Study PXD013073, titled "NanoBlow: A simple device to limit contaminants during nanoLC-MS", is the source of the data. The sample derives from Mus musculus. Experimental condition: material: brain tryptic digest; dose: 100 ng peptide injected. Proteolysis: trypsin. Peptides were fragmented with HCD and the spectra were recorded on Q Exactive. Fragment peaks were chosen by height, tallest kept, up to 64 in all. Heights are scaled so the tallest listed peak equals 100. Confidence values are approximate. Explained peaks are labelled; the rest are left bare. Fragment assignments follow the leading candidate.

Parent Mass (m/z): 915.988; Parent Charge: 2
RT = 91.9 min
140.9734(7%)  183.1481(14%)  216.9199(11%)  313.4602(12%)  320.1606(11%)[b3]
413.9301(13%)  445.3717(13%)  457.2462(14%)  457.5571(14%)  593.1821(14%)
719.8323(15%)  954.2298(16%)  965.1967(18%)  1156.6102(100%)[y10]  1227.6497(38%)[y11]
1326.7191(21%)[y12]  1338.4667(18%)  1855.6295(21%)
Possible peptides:
  AFTGQVAPAQVLEALC(+57.02)R - highly likely, 90%
Formula: C80H131N23O24S
Explained intensity: 46%
Source protein: Hydroxyacylglutathione hydrolase-like protein (Haghl, Q9DB32)
Species: Mus musculus
Precursor neutral mass: 1829.961 Da
Stretches of unproven order: A1-T3, G4-Q5, P8-R17